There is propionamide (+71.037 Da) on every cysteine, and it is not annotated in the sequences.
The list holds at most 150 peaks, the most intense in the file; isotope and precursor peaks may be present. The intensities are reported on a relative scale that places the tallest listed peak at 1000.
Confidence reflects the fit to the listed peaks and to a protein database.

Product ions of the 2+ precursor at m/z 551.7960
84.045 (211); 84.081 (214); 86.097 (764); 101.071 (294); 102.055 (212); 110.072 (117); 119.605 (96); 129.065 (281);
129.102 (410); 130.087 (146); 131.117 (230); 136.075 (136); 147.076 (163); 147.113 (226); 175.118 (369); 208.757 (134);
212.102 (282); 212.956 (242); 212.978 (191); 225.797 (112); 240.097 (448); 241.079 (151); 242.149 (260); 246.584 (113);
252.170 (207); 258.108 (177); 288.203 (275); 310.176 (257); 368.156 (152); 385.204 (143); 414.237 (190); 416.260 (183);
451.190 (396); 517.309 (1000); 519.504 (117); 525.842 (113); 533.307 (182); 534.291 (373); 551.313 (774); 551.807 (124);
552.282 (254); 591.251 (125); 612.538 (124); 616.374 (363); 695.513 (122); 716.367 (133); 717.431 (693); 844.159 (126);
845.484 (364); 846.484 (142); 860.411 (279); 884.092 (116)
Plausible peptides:
- EQQTVTQLR, probability 0.99
Protein match: Uveal autoantigen with coiled-coil domains and ankyrin repeats protein (UACA, Q8HYY4); Precursor neutral mass: 1101.577 Da
Peak annotations: 84.045: imm. E-H2O; 86.097: imm. L/I; 101.071: imm. Q; 102.055: a1; 175.118: y1; 240.097: b2-H2O; 241.079: b2-NH3; 242.149: QL internal; 258.108: b2; 288.203: y2; 368.156: b3-H2O; 414.237: y7-H2O^2+; 416.260: y3; 517.309: y4; 616.374: y5; 717.431: y6; 845.484: y7; 846.484: y7 isotope

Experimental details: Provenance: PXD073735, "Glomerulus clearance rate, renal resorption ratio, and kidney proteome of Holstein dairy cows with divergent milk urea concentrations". Sample from Bos taurus. Recorded for this sample: strain: German Holstein; material: kidney cortex and medulla; medium: total mixed ration, 15% crude protein. The protein sample was treated with trypsin for digestion. The instrument in this experiment was Q Exactive HF.